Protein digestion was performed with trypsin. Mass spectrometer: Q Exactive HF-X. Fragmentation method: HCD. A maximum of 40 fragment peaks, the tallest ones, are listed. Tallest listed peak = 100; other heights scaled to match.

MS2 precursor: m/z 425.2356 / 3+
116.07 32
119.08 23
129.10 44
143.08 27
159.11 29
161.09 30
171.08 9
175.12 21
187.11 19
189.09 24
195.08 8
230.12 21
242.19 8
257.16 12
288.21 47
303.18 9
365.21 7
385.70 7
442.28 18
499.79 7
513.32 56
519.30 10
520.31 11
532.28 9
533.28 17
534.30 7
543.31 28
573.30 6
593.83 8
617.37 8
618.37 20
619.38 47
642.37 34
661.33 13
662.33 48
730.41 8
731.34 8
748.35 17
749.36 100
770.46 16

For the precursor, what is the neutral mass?
1272.685 Da, the result of (m/z minus 1.00728) times 3.

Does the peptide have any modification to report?
No, none to report.

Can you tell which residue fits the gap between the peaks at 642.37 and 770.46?
They sit 128.09 apart, and that matches lysine (K) (residue mass 128.09).

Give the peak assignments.
161.09 = a2 | 171.08 = b2-18 | 175.12 = y1 | 189.09 = b2 | 257.16 = y4^2 | 303.18 = y2 | 442.28 = y7^2 | 499.79 = y8^2 | 513.32 = y4 | 543.31 = y9^2 | 593.83 = y10^2 | 642.37 = y5 | 770.46 = y6

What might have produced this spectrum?
1. STSDIKEPIQR 99%

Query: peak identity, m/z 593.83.
It is y10^2 at m/z 593.83: the last 10 residues (TSDIKEPIQR), charge 2+.

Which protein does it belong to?
16S rRNA (cytosine(967)-C(5))-methyltransferase (rsmB, A0AB35FYH1, Leuconostoc gelidum), residues 136 to 146.

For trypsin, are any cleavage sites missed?
Total missed: 1 (after K6).